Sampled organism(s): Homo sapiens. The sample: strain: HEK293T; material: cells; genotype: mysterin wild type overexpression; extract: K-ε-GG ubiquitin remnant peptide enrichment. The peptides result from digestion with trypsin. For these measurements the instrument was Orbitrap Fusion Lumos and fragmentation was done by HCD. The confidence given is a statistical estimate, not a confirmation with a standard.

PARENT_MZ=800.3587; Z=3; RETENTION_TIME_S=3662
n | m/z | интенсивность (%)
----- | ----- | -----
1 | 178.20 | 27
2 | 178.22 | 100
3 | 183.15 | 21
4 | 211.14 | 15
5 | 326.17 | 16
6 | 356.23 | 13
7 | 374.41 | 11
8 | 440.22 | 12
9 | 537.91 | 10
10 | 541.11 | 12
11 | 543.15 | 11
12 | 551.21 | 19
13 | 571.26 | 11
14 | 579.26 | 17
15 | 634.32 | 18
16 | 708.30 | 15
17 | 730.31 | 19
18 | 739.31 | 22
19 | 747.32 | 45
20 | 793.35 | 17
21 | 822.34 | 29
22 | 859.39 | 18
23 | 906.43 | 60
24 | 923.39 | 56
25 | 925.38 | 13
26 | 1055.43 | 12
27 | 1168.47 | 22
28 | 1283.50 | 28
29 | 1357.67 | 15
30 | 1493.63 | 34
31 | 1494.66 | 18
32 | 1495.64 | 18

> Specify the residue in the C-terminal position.
Arginine (R)

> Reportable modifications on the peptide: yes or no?
Yes, record a diglycine remnant of ubiquitin on K6 and oxidation on M16.

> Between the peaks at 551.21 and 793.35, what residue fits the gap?
For a gap of 242.14, the match is lysine (K) with a diglycine remnant of ubiquitin, with residue mass 242.14.

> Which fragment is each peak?
579.26 [y4]; 708.30 [y5 +E]; 822.34 [y6 +N]; 923.39 [y7 +T]; 1168.47 [y9 +NM]; 1283.50 [y10 +D]; 1493.63 [y12 +PI]; 747.32 [y12++]; 551.21 [b5]; 793.35 [b6 +K(+114.04)]; 906.43 [b7 +I]; 859.39 [y7-CH4SO]; 183.15 [int IP-CO]; 211.14 [int IP]; 326.17 [int PID]; 356.23 [int K(+114.04)I]; 440.22 [int PIDN]; 634.32 [int DYK(+114.04)I]

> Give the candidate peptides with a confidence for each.
SGQDYK(+114.04)IPIDNMTNEM(+15.99)EQR, 99%

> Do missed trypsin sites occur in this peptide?
Missed sites: 0.